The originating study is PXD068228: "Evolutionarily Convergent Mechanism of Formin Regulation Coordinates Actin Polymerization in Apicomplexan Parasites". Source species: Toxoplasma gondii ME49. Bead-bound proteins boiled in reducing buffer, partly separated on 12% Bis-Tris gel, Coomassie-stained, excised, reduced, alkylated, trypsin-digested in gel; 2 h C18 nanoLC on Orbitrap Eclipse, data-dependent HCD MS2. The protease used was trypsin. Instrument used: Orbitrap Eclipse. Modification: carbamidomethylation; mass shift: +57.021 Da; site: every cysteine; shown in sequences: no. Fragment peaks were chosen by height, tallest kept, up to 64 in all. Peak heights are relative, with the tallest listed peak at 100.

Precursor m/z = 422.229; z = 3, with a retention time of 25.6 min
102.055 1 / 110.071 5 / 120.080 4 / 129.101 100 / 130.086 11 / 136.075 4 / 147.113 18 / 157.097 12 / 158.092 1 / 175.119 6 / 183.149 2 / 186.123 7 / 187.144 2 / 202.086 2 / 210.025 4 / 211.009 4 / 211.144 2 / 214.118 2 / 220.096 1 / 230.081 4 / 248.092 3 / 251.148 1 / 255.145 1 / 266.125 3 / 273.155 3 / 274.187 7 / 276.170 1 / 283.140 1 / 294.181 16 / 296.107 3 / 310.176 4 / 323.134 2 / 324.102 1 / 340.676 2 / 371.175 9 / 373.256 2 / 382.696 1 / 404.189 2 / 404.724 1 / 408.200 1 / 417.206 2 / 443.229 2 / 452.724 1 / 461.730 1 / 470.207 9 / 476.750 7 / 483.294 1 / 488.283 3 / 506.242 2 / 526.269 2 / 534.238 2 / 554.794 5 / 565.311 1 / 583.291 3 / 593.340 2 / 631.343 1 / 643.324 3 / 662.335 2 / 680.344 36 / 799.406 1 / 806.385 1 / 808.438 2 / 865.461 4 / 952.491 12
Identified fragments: y1 = 147.11, y2 = 310.18, y3 = 470.21, y4 = 583.29, y5 = 680.34, y5++ = 340.68, y6 = 808.44, y6++ = 404.72, y7 = 865.46, y8 = 952.49, y8++ = 476.75, y10++ = 554.79, b2 = 157.10, b3 = 214.12, y1-NH3 = 130.09, a2 = 129.10, a3 = 186.12, internal-PL-CO = 183.15, internal-PL = 211.14, internal-SGK-H2O = 255.15, internal-SGK = 273.16, internal-CY-CO = 296.11, internal-CY = 324.10, internal-PLC = 371.18, internal-PLCY = 534.24, immonium Y = 136.08
Candidate: GVGVSGKPLCYK 99%
Formula: C56H93N15O16S
Monoisotopic mass: 1263.6645 Da
Bonds covered: 10 of 11
From protein: Peptidyl-prolyl cis-trans isomerase (TGME49_230520, A0A125YLU4)
Position in protein: 110-121
Precursor neutral mass: 1263.665 Da
Order not fixed by the main ion series: G1-V2